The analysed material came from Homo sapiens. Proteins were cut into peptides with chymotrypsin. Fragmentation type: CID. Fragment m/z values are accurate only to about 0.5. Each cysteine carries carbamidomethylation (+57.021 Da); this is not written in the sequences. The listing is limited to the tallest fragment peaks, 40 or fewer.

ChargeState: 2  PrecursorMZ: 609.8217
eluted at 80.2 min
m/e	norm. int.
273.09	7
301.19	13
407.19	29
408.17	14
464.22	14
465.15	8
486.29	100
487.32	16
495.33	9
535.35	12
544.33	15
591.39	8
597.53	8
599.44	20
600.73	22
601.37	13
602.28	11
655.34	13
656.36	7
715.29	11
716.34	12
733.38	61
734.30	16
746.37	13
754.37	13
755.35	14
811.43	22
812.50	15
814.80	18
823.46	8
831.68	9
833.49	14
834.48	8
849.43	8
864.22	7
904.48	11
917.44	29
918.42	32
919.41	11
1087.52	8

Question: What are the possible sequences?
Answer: DAQASFLPKEL (99%)

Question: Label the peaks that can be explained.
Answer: {"486.29": "y4", "599.44": "y5", "746.37": "y6", "833.49": "y7", "904.48": "y8", "733.38": "b7", "1087.52": "b10", "715.29": "b7-H2O", "716.34": "b7-NH3", "600.73": "p-H2O²⁺", "487.32": "y4 M+1", "734.30": "b7 M+1", "834.48": "y7 M+1"}

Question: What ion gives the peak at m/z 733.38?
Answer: That's b7 at m/z 733.38, in other words the first 7 residues (DAQASFL), charge 1+.